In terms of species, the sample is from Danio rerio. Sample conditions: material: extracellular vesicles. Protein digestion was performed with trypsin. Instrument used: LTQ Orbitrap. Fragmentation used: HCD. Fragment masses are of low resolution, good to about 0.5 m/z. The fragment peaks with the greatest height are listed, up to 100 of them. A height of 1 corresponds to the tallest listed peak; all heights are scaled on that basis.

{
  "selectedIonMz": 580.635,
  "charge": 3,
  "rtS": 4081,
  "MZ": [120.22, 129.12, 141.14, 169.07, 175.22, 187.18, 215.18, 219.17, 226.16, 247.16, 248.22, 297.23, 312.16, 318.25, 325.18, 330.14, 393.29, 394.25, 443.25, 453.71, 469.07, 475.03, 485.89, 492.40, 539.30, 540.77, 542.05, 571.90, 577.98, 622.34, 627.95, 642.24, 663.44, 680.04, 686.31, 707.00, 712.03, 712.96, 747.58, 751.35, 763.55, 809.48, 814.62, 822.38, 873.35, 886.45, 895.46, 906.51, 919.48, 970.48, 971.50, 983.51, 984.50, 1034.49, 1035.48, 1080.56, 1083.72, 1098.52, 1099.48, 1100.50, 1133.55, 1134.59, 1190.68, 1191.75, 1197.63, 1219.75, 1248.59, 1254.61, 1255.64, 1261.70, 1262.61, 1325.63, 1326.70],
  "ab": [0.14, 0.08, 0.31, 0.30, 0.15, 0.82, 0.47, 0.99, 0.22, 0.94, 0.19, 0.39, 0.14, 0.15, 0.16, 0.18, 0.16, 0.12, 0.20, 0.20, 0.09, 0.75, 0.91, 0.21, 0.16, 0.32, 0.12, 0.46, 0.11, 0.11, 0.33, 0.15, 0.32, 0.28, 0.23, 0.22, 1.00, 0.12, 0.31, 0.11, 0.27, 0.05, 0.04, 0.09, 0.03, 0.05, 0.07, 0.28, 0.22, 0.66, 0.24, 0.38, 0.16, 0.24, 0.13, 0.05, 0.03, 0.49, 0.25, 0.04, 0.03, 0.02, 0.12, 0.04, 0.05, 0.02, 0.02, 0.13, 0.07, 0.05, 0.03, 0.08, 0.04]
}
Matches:
#1 VFAPAGVS(+27.99)PTVM(+15.99)NLHR (90%)
Matched intensity: 47%
Bond coverage: 13 of 15
Observed mass: 1738.883 Da
Order taken from the database: V1-F2, N13-L14
Annotation: 175.22: y1+, 219.17: a2+, 247.16: b2+, 312.16: y2+, 318.25: b3+, 393.29: y6++, 475.03: y13+++, 492.40: y8++, 539.30: y4+, 540.77: y9-H2O++, 627.95: y11++, 642.24: b7+, 663.44: y12++, 686.31: y5+, 712.03: y13++, 747.58: y14++, 886.45: y7+, 983.51: y8+, 984.50: y8+ iso1, 1080.56: y9-H2O+, 1098.52: y9+, 1099.48: y9+ iso1, 1197.63: y10+, 1254.61: y11+, 1255.64: y11+ iso1, 1325.63: y12+, 1326.70: y12+ iso1